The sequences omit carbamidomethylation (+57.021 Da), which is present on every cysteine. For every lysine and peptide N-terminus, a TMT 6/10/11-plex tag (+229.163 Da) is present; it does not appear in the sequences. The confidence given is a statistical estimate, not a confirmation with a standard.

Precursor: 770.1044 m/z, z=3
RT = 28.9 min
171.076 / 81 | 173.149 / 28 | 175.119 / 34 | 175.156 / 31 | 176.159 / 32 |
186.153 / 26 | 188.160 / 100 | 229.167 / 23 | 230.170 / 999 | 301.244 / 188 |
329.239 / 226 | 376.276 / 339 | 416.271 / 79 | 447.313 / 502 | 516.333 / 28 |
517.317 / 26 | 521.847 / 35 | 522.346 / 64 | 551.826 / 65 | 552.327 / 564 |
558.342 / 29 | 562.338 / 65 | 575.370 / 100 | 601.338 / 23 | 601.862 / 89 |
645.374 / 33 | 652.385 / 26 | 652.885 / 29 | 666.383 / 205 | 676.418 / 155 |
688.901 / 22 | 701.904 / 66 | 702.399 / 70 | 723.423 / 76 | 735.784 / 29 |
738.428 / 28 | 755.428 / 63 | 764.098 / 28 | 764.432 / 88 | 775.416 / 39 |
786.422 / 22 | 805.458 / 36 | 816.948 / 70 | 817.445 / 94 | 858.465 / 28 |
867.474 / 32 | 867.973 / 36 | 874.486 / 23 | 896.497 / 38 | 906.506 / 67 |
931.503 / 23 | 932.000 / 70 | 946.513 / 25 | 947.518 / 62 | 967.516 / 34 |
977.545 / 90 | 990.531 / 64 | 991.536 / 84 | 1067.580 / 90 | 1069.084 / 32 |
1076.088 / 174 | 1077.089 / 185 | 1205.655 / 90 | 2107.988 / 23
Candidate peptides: {"VSTGGKDVEATETQAK": 0.99}
Modifications: only the fixed ones | Chemical formula: C90[13C]12H173N22[15N]3O34 | Error: +1.0 ppm | Explained intensity: 70% | Backbone bonds with an ion: 12 of 15 | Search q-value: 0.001 | Source protein: Transforming growth factor-beta receptor-associated protein 1 (Tgfbrap1, Q3UR70) | Position in protein: 625-640 | Species: Mus musculus | Stretches of unproven order: G4-D7
Peak assignments: intact tag 230.170, a(1) 301.244, b(1) 329.239, y(1) 376.276, b(2) 416.271, y(2) 447.313, b(3) 517.317, b(7)²⁺ 552.327, y(3)-NH3 558.342, y(3) 575.370, b(8)²⁺ 601.862, b(9)²⁺ 666.383, y(4) 676.418, b(10)²⁺ 701.904, precursor-H2O³⁺ 764.098, precursor-NH3³⁺ 764.432, y(5) 805.458, b(12)²⁺ 816.948, b(12)²⁺ M+1 817.445, b(13)-H2O²⁺ 858.465, b(13)²⁺ 867.474, b(13)²⁺ M+1 867.973, y(13)²⁺ 896.497, y(6) 906.506, b(14)²⁺ 931.503, y(7) 977.545, y(15)²⁺ 990.531, y(9) 1205.655

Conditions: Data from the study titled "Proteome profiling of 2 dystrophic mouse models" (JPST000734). The specimen is from Mus musculus. Experimental condition: strain: C57BL/6 background; material: tibialis anterior muscle; health: mixed: healthy and Duchenne muscular dystrophy models; multiplexed genotypes: wild type, mdx, mdx52 (3 mice each); fraction: IEF fraction 67. Proteolytic enzyme: trypsin. For these measurements the instrument was Q Exactive and fragmentation was done by HCD.